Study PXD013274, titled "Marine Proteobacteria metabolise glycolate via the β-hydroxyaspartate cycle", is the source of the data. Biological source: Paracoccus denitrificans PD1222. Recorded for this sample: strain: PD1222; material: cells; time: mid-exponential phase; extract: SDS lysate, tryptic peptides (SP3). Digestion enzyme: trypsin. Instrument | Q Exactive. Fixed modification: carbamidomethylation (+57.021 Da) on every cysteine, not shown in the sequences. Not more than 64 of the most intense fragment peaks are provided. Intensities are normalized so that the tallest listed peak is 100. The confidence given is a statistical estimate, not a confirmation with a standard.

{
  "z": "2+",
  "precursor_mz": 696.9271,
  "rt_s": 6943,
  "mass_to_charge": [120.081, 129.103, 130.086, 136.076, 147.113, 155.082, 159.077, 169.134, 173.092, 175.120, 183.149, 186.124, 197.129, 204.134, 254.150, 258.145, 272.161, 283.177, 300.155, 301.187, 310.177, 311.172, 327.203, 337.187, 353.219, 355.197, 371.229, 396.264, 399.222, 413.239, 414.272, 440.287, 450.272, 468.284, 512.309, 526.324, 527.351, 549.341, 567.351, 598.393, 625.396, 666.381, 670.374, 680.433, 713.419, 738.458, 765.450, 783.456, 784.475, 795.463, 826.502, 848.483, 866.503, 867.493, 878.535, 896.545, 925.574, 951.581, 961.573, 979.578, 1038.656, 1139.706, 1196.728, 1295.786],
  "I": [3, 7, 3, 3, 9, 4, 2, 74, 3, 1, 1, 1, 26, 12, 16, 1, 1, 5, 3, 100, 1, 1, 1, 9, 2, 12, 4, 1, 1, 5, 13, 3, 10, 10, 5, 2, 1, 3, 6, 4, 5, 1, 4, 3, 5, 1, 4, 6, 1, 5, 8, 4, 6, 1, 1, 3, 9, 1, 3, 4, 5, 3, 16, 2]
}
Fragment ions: y1 +K 147.113, y2 +G 204.134, y3 +P 301.187, y4 +L 414.272, y5 +L 527.351, y6 +A 598.393, y7 +D 713.419, y8 +L 826.502, y9 +V 925.574, y10 +L 1038.656, y11 +T 1139.706, y12 +G 1196.728, y13 +V 1295.786, b2 +PV 197.129, b3 +G 254.150, b4 +T 355.197, b5 +L 468.284, b6 +V 567.351, b7 +L 680.433, b8 +D 795.463, b9 +A 866.503, b10 +L 979.578, y1-18 129.103, y1-17 130.086, y2-18 186.124, y3-18 283.177, y4-18 396.264, b4-18 337.187, b5-18 450.272, b6-18 549.341, b9-18 848.483, b10-18 961.573, a2 169.134, a4 327.203, a5 440.287, internal PG 155.082, internal GT 159.077, internal VGT 258.145, internal GTL 272.161, internal LDA 300.155, internal VGTL 371.229, internal VLDA 399.222, internal LDAL 413.239
Sequence: PVGTLVLDALLPGK, high
Calculated mass: 1391.8388 Da
Bonds covered: 13 of 13
Species: Paracoccus denitrificans